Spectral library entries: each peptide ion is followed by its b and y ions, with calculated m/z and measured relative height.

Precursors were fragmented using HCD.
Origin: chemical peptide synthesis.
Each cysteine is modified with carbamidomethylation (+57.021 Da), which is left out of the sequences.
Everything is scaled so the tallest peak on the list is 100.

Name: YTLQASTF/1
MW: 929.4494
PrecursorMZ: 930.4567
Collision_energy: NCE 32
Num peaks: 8
166.086 7 y1
265.118 100 b2
267.134 20 y2
354.166 6 y3
378.202 15 b3
506.261 42 b4
553.262 10 y5
577.298 40 b5

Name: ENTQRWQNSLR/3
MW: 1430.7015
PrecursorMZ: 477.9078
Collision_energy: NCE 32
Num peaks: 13
175.119 34 y1
244.093 6 b2
288.203 12 y2
375.235 30 y3
480.262 77 y7²⁺
489.278 76 y4
544.291 66 y8²⁺
594.815 100 y9²⁺
617.337 25 y5
629.300 3 b5
651.837 32 y10²⁺
803.416 21 y6
815.379 2 b6

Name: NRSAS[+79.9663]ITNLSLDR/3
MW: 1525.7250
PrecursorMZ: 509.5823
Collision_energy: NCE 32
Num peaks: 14
175.119 21 y1
271.151 4 b2
290.146 9 y2
302.177 1 y5²⁺
358.183 2 b3
403.230 33 y3
429.220 10 b4
462.700 1 b8²⁺
490.262 100 y4
519.242 2 b9²⁺
603.346 37 y5
717.389 37 y6
818.437 6 y7
924.393 6 b8

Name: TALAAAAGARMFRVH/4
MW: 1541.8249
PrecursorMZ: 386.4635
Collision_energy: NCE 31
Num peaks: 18
156.077 30 y1
173.092 31 b2
255.145 3 y2
286.176 7 b3
348.855 3 y9³⁺
357.213 4 b4
396.214 1 y11³⁺
411.246 2 y3
423.232 1 y6²⁺
428.250 2 b5
458.750 2 y7²⁺
481.266 1 y14³⁺
487.261 28 y8²⁺
522.780 52 y9²⁺
558.298 74 y10²⁺
593.817 100 y11²⁺
629.335 97 y12²⁺
689.355 4 y5

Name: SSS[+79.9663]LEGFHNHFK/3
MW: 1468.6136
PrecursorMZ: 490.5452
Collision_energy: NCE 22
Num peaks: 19
147.113 9 y1
175.071 51 b2
294.181 8 y2
341.675 6 y5²⁺
342.070 5 b3
415.209 4 y6²⁺
431.240 2 y3
443.720 30 y7²⁺
508.241 53 y8²⁺
545.283 7 y4
564.783 38 y9²⁺
584.196 2 b5
588.727 4 b10²⁺
648.282 100 y10²⁺
662.261 2 b11²⁺
682.342 4 y5
691.798 25 y11²⁺
886.432 7 y7
1015.474 2 y8

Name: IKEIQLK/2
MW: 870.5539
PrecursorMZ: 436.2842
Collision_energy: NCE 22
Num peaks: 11
147.113 5 y1
242.186 18 b2
260.197 3 y2
371.229 11 b3
379.742 53 y6²⁺
388.255 3 y3
501.340 11 y4
612.372 6 b5
630.382 100 y5
725.456 4 b6
758.477 23 y6

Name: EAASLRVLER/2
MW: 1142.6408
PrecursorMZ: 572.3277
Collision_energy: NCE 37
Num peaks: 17
175.119 100 y1
201.087 35 b2
272.124 6 b3
304.162 9 y2
336.711 5 y5²⁺
359.156 4 b4
393.253 7 y6²⁺
417.246 17 y3
436.769 5 y7²⁺
472.288 9 y8²⁺
507.806 51 y9²⁺
516.314 35 y4
628.341 12 b6
727.410 5 b7
840.494 16 b8
943.568 2 y8
969.536 47 b9

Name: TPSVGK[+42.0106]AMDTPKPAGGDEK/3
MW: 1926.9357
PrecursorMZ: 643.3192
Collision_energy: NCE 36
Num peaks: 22
147.113 34 y1
199.108 33 b2
276.155 24 y2
286.140 13 b3
337.161 4 y7²⁺
505.225 7 y5
576.262 13 y6
623.293 13 y12²⁺
658.811 22 y13²⁺
673.315 100 y7
683.372 4 b7
743.864 8 y14²⁺
772.375 35 y15²⁺
801.410 5 y8
821.909 8 y16²⁺
865.425 16 y17²⁺
898.463 36 y9
929.440 5 b9
999.511 21 y10
1114.537 14 y11
1245.578 16 y12
1316.615 27 y13

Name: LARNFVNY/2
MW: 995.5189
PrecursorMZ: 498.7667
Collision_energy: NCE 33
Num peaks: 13
182.081 56 y1
185.128 3 b2
296.124 30 y2
301.674 8 b5²⁺
341.230 10 b3
351.208 2 b6²⁺
408.230 1 b7²⁺
455.272 16 b4
602.341 100 b5
701.409 94 b6
812.405 6 y6
815.452 58 b7
883.442 6 y7